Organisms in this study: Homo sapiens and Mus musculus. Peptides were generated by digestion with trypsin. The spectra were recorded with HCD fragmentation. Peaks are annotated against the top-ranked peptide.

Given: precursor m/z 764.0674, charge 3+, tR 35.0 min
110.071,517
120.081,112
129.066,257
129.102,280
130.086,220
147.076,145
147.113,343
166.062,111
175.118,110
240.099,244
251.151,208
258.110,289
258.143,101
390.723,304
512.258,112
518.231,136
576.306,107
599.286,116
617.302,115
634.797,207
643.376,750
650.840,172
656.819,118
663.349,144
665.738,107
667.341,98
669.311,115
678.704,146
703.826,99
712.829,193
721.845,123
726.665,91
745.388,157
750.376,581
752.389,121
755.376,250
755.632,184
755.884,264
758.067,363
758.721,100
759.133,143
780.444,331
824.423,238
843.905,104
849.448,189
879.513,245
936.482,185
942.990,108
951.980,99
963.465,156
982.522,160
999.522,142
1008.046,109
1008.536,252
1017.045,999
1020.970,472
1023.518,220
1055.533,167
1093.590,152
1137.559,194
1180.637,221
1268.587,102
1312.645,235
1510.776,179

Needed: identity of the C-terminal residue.
That is lysine (K).

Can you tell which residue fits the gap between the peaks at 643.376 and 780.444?
They sit 137.068 apart, and that matches histidine (H) (residue mass 137.059).

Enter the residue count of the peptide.
21 residues.

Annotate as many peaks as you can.
147.113 (y1 +K), 643.376 (y6), 780.444 (y7 +H), 390.723 (y7++), 879.513 (y8 +V), 1093.590 (y10 +DV), 1180.637 (y11 +S), 1017.045 (y19++), 258.110 (b2 +EQ), 667.341 (b6), 982.522 (b9 +PAF), 1312.645 (b12 +QSD), 656.819 (b12++), 1510.776 (b14 +VV), 755.884 (b14++), 824.423 (b15++ +H), 951.980 (b18++ +PAS), 1008.536 (b19++ +L), 129.102 (y1-H2O), 130.086 (y1-NH3), 258.143 (y2-NH3), 755.376 (y14-NH3++), 1008.046 (y19-H2O++), 240.099 (b2-H2O), 942.990 (b18-H2O++), 999.522 (b19-H2O++), 758.067 (p-H2O+++), 110.071 (immonium H), 120.081 (immonium F)

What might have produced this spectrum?
EQPVRGPAFQSDVVHPASLQK (very strong)

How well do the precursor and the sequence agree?
Calculated m/z 764.0695 implies an error of -2.7 ppm.

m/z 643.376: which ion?
That's y6 at m/z 643.376, in other words the last 6 residues (PASLQK), charge 1+.

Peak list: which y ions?
y1, y6, y7, y8, y10, y11 and y19.